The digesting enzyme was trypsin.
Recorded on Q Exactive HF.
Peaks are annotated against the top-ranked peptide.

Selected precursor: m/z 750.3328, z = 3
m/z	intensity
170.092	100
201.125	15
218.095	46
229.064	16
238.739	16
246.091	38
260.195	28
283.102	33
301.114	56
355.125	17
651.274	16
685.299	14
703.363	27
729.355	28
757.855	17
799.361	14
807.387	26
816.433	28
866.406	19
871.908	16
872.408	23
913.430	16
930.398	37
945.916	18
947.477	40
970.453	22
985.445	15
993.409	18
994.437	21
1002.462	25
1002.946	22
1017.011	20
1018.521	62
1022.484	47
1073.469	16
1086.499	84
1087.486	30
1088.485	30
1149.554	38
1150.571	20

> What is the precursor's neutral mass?
2247.977 Da = 3 × (m/z − 1.00728).

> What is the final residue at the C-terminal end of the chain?
Lysine, written K.

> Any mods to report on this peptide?
Reportable modification: yes; oxidation on M4.

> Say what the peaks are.
| m/z | ion |
|---|---|
| 260.195 | y2 +IK |
| 703.363 | y6 |
| 816.433 | y7 +I |
| 947.477 | y8 +M |
| 1018.521 | y9 +A |
| 1149.554 | y10 +M |
| 757.855 | y13^2 +NNH |
| 807.387 | y14^2 +V |
| 871.908 | y15^2 +E |
| 1002.462 | y17^2 +NM(+15.99) |
| 246.091 | b2 +NM |
| 970.453 | y17-CH4SO^2 |
| 229.064 | b2-NH3 |
| 218.095 | a2 |
| 872.408 | y15^2 13C |

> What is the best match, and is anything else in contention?
NMNM(+15.99)EVNNHMAMIEENAIK 0.98